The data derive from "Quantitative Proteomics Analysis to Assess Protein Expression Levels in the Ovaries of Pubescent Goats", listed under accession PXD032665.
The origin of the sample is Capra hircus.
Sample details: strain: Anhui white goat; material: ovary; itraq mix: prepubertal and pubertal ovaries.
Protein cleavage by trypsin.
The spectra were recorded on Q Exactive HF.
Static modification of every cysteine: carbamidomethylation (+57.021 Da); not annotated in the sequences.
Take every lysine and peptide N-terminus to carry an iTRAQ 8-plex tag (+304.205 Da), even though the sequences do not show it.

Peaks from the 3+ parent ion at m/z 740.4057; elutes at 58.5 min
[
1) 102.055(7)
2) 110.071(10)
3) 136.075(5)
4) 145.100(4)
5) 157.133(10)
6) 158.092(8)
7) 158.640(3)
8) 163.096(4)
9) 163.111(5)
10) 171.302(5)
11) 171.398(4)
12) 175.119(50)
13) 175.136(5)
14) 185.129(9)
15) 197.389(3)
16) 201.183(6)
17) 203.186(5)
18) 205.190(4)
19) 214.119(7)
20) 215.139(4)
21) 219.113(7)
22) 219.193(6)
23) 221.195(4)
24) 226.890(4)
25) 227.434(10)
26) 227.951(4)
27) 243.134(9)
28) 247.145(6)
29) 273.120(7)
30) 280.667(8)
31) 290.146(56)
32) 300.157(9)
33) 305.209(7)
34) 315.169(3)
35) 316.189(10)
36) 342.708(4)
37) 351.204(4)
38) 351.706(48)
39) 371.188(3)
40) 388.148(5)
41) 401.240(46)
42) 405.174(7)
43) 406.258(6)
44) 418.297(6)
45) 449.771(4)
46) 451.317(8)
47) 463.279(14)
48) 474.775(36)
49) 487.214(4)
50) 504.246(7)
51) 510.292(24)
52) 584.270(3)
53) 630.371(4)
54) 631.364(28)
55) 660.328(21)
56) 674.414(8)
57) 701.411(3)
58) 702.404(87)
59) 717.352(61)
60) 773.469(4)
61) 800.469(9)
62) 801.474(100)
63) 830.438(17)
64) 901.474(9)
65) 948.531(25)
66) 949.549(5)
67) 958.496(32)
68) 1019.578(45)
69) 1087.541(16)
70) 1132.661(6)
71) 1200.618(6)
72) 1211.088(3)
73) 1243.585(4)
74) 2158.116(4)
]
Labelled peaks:
| m/z | ion |
|---|---|
| 175.119 | y1 +R |
| 290.146 | y2 +D |
| 405.174 | y3 +D |
| 504.246 | y4 +V |
| 660.328 | y6 +GV |
| 717.352 | y7 +G |
| 830.438 | y8 +L |
| 901.474 | y9 +A |
| 958.496 | y10 +G |
| 1087.541 | y11 +E |
| 1200.618 | y12 +L |
| 406.258 | b1 +T |
| 463.279 | b2 +G |
| 631.364 | b4 +PA |
| 702.404 | b5 +A |
| 801.474 | b6 +V |
| 948.531 | b7 +F |
| 1019.578 | b8 +A |
| 1132.661 | b9 +L |
| 158.092 | y1-NH3 |
| 273.120 | y2-NH3 |
| 388.148 | y3-NH3 |
| 487.214 | y4-NH3 |
| 674.414 | a5 |
| 157.133 | internal AL-CO |
| 185.129 | internal AL |
| 214.119 | internal GGV |
| 215.139 | internal LE-CO |
| 219.113 | internal FA |
| 243.134 | internal LE |
| 247.145 | internal VF |
| 300.157 | internal LEG |
| 102.055 | E immonium |
Candidate: TGPAAVFALEGALGGVVDDR
Probability: 99%
Could also be: -
Modifications: only the fixed ones
Molecular formula: C91[13C]7H159N26[15N]O31
Theoretical neutral mass: 2218.1901 Da
Matched intensity: 67%
Bond coverage: 17 of 19
Precursor neutral mass: 2218.195 Da
Order not fixed by the main ion series: P3-A4, G15-V16